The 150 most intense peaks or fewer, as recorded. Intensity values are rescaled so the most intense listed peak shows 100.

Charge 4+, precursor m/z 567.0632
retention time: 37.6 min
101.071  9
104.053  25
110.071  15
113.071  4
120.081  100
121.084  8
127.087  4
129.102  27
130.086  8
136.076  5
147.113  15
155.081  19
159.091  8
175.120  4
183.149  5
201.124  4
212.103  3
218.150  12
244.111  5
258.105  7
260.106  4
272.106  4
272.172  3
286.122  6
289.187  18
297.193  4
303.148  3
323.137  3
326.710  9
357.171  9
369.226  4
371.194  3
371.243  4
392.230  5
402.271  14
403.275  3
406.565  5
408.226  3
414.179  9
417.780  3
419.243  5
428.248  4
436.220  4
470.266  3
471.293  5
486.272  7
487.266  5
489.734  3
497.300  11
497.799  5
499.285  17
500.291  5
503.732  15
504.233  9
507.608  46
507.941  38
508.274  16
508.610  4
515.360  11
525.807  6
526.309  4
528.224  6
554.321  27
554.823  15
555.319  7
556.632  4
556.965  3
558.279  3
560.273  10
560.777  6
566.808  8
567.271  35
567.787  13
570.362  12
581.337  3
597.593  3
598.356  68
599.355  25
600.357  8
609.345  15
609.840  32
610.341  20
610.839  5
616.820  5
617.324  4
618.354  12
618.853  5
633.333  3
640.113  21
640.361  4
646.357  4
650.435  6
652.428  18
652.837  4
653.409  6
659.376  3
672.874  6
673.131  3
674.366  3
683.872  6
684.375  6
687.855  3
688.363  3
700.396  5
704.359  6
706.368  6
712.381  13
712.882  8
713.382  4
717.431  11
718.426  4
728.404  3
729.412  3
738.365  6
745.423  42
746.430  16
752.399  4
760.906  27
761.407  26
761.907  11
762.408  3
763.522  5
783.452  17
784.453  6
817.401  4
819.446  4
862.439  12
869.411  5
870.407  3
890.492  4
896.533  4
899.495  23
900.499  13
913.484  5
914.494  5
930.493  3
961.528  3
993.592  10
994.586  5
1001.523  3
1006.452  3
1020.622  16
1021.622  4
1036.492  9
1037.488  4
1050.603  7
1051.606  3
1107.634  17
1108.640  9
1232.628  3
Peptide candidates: {"KLDAAVFPGMQGGPLMHIIAAK": "99%"}
PTMs: none; Explained intensity: 69%; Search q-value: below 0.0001; Source protein: Serine hydroxymethyltransferase (glyA, B2UM06); Neutral mass: 2264.224 Da
What each peak is: immonium Q = 101.071; immonium M = 104.053; immonium H = 110.071; immonium F = 120.081; immonium F 13C = 121.084; int PG-CO = 127.087; y(1)-H2O = 129.102; y(1)-NH3 = 130.086; y(1) = 147.113; int PG = 155.081; y(2)-NH3 = 201.124; int GGP = 212.103; y(2) = 218.150; int MQ = 260.106; int PGM = 286.122; y(3) = 289.187; y(6)++ = 326.710; int LDAA = 371.194; y(7)++ = 392.230; y(4) = 402.271; y(4) 13C = 403.275; int PGMQ = 414.179; b(4) = 428.248; a(5) = 471.293; y(9)++ = 497.300; y(9)++ 13C = 497.799; b(5) = 499.285; b(5) 13C = 500.291; y(15)+++ = 507.608; y(15)+++ 13C = 507.941; y(15)+++ 13C2 = 508.274; y(15)+++ 13C3 = 508.610; y(5) = 515.360; y(10)++ = 525.807; y(10)++ 13C = 526.309; int PGMQGG = 528.224; y(11)++ = 554.321; y(11)++ 13C = 554.823; y(16)+++ = 556.632; y(16)+++ 13C = 556.965; a(6) = 570.362; b(6) = 598.356; b(6) 13C = 599.355; b(6) 13C2 = 600.357; y(12)-NH3++ = 609.840; y(12)-NH3++ 13C = 610.341; y(12)-NH3++ 13C2 = 610.839; y(12)++ = 618.354; y(12)++ 13C = 618.853; y(13)++ = 683.872; y(13)++ 13C = 684.375; y(14)++ = 712.381; y(14)++ 13C = 712.882; y(14)++ 13C2 = 713.382; a(7) = 717.431; b(7)-NH3 = 728.404; b(7) = 745.423; b(7) 13C = 746.430; y(15)-NH3++ = 752.399; y(15)++ = 760.906; y(15)++ 13C = 761.407; y(15)++ 13C2 = 761.907; y(15)++ 13C3 = 762.408; y(7) = 783.452; y(7) 13C = 784.453; y(8) = 896.533; b(9) = 899.495; b(9) 13C = 900.499; y(9) = 993.592; y(10) = 1050.603; y(10) 13C = 1051.606; y(11) = 1107.634; y(11) 13C = 1108.640

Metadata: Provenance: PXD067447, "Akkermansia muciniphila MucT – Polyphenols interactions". The biological material was derived from Akkermansia muciniphila ATCC BAA-835. Conditions of this sample: strain: MucT (ATCC BAA-835); material: cells; medium: basal medium; treatment: vehicle control; time: 21 h. Proteins were proteolysed with trypsin. The measurements used Orbitrap Exploris 480 as the mass spectrometer and HCD for fragmentation.